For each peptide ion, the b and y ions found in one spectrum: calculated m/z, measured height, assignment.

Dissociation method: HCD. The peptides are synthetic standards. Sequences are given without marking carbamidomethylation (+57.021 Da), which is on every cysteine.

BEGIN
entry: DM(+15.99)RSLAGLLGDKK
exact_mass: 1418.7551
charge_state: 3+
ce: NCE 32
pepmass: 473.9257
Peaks
447.256  100 y4
560.340  87 y5
275.208  71 y2
747.345  64 b7
860.429  33 b8
280.674  30 y5++
730.446  30 y7
619.287  25 b5
506.203  17 b4
147.113  13 y1
690.324  13 b6
365.727  11 y7++
253.605  10 b4++
801.483  10 y8
374.176  9 b7++
673.424  9 y6
390.235  8 y3
337.216  6 y6++
401.245  6 y8++
430.718  6 b8++
310.147  5 b5++
345.666  4 b6++
419.171  4 b3
138.108  2 y2++
224.132  2 y4++
579.354  2 y11++
END

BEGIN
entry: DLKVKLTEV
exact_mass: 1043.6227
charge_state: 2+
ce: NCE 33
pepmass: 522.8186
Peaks
229.118  100 b2
688.424  79 y6
816.519  70 y7
408.763  57 y7++
589.356  49 y5
456.282  45 b4
465.305  38 y8++
118.086  36 y1
798.508  25 b7
464.279  21 b8++
697.461  19 b6
247.129  15 y2
357.213  15 b3
399.758  13 b7++
927.551  13 b8
348.177  11 y3
461.261  9 y4
584.377  8 b5
END

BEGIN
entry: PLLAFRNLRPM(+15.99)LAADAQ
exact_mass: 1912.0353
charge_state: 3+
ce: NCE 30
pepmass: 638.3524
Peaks
848.472  100 b15++
147.076  59 y1
883.990  43 b16++
790.958  11 b14++
218.114  9 y2
211.144  7 b2
755.440  6 b13++
541.335  3 b9++
719.921  3 b12++
795.414  2 y14++
324.228  1 b3
812.478  1 b7
END

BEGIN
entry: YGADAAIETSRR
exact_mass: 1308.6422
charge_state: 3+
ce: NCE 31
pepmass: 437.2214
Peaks
573.797  100 y11++
452.254  36 y8++
545.286  27 y10++
509.767  17 y9++
175.119  15 y1
221.092  12 b2
416.735  9 y7++
381.217  4 y6++
519.300  3 y4
648.342  3 y5
260.154  2 y4++
324.675  1 y5++
761.426  1 y6
END

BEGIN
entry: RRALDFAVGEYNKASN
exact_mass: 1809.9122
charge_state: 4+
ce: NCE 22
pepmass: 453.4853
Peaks
558.301  100 b10++
415.735  75 b7++
465.269  64 b8++
493.780  63 b9++
533.268  29 y5
696.331  20 y6
560.294  16 b15+++
348.669  15 y6++
133.061  13 y1
419.225  9 y4
306.682  8 b5++
639.833  8 b11++
380.217  7 b6++
531.283  6 b14+++
220.093  4 y2
882.395  4 y8
696.855  3 b12++
267.138  2 y5++
329.523  2 b9+++
441.701  2 y8++
825.374  2 y7
291.130  1 y3
END

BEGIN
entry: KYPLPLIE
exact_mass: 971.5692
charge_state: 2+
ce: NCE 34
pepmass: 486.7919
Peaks
148.060  100 y1
712.439  80 b6
261.145  59 y2
502.302  57 b4
471.281  12 y4
825.523  11 b7
300.181  10 b5++
599.355  10 b5
292.166  4 b2
389.218  2 b3
END

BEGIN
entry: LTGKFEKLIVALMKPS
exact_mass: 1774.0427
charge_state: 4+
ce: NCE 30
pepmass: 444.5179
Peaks
203.103  100 y2
462.238  56 y4
331.198  30 y3
575.322  26 y5
646.359  26 y6
215.139  21 b2
459.276  15 b8++
288.165  13 y5++
804.461  10 b7
917.545  10 b8
486.302  9 y9++
515.818  9 b9++
402.734  7 b7++
676.366  6 b6
745.428  6 y7
600.871  5 b11++
554.660  4 y15+++
565.353  4 b10++
231.623  3 y4++
429.760  3 y8++
400.255  2 b4
547.324  2 b5
550.349  2 y10++
688.405  2 y12++
858.512  2 y8
520.978  1 y14+++
1030.630  1 b9
END

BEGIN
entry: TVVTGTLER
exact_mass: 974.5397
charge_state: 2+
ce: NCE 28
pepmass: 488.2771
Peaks
775.431  100 y7
676.362  59 y6
201.123  56 b2
575.315  28 y5
300.192  7 b3
175.119  3 y1
388.219  3 y7++
518.293  3 y4
401.239  2 b4
417.246  2 y3
874.499  1 y8
END

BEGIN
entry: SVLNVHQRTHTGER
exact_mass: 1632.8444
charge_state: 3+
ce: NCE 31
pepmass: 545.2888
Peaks
724.379  100 y12++
667.837  56 y11++
561.282  34 y9++
187.108  21 b2
610.816  18 y10++
175.119  11 y1
492.752  11 y8++
730.374  10 b13++
300.192  4 b3
414.235  4 b4
428.723  4 y7++
462.231  2 y4
599.290  2 y5
700.337  2 y6
513.303  1 b5
586.818  1 b10++
END

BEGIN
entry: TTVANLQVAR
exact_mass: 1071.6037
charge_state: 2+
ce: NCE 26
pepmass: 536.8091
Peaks
771.447  100 y7
870.516  75 y8
700.410  50 y6
203.103  35 b2
473.283  29 y4
586.367  19 y5
435.761  17 y8++
345.224  11 y3
246.156  9 y2
302.171  8 b3
373.208  7 b4
486.285  4 y9++
600.335  3 b6
971.563  3 y9
487.251  2 b5
350.709  1 y6++
END

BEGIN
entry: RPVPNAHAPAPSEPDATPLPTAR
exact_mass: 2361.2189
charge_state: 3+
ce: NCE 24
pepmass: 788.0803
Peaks
662.841  100 b13++
506.278  73 b10++
1038.558  73 y10
760.391  64 y15++
843.458  62 b8
676.346  57 y13++
422.233  54 b8++
654.393  36 y6
1351.685  29 y13
1011.548  28 b10
386.714  27 b7++
795.910  26 y16++
519.783  23 y10++
772.421  23 b7
854.924  20 b17++
1519.775  19 y15
826.478  18 y8
768.881  16 b15++
1324.676  13 b13
804.400  11 b16++
444.257  10 y4
598.320  10 b12++
755.441  10 y7
470.759  9 b9++
635.362  7 b6
711.865  6 y14++
1167.600  6 y11
711.368  5 b14++
941.505  5 y9
1254.632  5 y12
353.230  4 b3
959.992  4 b19++
554.804  3 b11++
864.439  3 y17++
1005.506  3 y20++
175.119  2 y1
471.256  2 y9++
584.304  2 y11++
1103.566  2 y22++
1422.722  2 y14
254.161  1 b2
1055.040  1 y21++
1590.812  1 y16
END

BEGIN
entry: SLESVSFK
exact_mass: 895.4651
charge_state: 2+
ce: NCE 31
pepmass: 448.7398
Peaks
696.356  100 y6
567.314  61 y5
381.213  58 y3
201.123  49 b2
294.181  32 y2
147.113  26 y1
480.282  13 y4
809.440  6 y7
330.166  5 b3
417.198  2 b4
END

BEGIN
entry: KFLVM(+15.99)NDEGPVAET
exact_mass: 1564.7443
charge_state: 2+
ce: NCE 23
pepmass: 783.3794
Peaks
659.329  100 b12++
723.850  94 b13++
623.810  90 b11++
1246.614  81 b11
574.276  67 b10++
1050.492  54 b9
320.145  42 y3
1317.651  36 b12
993.471  32 b8
488.323  31 b4
249.108  29 y2
516.266  20 y5
573.288  17 y6
389.255  12 b3
635.359  12 b5
864.428  11 b7
525.750  10 b9++
120.066  7 y1
276.171  5 b2
749.401  5 b6
1078.436  5 y10
702.330  4 y7
931.400  4 y9
1147.545  3 b10
1177.504  2 y11
END